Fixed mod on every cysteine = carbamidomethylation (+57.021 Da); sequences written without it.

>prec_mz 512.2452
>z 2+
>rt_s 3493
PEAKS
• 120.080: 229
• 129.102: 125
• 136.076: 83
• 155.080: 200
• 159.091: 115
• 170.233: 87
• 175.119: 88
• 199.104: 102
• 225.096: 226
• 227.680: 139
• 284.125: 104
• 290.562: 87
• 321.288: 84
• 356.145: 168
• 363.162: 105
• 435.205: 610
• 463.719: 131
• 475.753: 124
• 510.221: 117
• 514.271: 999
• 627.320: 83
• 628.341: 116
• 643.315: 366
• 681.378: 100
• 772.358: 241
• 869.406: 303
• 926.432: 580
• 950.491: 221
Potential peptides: {"PGPEEPGGQR": "99%"}
Mods: none
Chemical formula: C42H66N14O16
Precursor error: -2.2 ppm
Protein: Nestin (NES, P48681)
Cleavage: one end was not made by the enzyme
Residues whose order the peaks leave open: P6-Q9
Assigned peaks: 514.271: y5, 435.205: y8(2+), 926.432: y9, 643.315: y6, 869.406: y8, 772.358: y7, 155.080: b2, 356.145: int(PEE), 463.719: y9(2+), 510.221: b5, 363.162: b4-H2O, 284.125: int(GPE), 175.119: y1

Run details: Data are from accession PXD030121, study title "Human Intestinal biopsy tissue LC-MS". The analysed material came from Homo sapiens. Conditions of this sample: material: colon biopsy tissue; clinical group: severe ulcerative colitis; treatment: none (no infliximab history). The proteins were cleaved with trypsin. Fragmentation was carried out by HCD, with Orbitrap Exploris 480 as the instrument.